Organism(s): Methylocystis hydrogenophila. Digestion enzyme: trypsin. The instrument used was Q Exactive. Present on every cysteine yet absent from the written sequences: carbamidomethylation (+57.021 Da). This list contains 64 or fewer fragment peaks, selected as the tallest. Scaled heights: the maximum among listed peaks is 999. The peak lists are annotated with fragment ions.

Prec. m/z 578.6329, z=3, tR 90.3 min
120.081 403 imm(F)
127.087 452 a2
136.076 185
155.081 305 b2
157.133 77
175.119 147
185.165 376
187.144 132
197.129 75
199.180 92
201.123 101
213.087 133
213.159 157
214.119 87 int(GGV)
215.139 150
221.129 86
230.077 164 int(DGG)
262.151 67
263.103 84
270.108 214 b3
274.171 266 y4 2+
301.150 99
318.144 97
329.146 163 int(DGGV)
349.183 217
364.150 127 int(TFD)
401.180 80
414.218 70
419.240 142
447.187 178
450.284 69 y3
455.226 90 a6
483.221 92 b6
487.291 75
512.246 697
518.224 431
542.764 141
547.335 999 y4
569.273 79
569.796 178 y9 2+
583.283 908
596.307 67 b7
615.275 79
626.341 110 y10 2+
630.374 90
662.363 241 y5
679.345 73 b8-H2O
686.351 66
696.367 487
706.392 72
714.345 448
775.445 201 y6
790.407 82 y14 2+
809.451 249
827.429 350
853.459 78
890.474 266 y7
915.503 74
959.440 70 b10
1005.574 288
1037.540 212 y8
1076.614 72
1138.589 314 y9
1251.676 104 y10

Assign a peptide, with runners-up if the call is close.
GPDGGVITFDIDPFRK [almost certain, 99%]